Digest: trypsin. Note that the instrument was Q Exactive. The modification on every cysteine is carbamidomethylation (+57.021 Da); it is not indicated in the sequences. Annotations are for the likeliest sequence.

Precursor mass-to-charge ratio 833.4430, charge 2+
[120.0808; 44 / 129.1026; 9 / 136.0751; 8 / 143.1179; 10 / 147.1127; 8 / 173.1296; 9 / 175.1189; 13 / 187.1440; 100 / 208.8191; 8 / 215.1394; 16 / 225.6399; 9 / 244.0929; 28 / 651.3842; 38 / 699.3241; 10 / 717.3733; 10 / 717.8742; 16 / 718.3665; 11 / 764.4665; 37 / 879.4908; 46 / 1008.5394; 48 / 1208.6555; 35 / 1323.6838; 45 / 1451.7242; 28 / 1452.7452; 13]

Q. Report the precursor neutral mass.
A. 1664.871 Da, where the mass equals 2 times (m/z − 1.00728).

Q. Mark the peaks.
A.
175.1189  y1+ +R
651.3842  y5+
764.4665  y6+ +I
879.4908  y7+ +D
1008.5394  y8+ +E
1208.6555  y10+ +SL
1323.6838  y11+ +D
1451.7242  y12+ +Q
215.1394  b2+ +TI
717.3733  y12-H2O++
187.1440  a2+
244.0929  int QD
136.0751  imm(Y)
717.8742  y12-H2O++ isotope

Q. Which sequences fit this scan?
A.
1. TIQDSLEDISYLLR (90%)

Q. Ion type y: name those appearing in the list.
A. y1, y5, y6, y7, y8, y10, y11 and y12.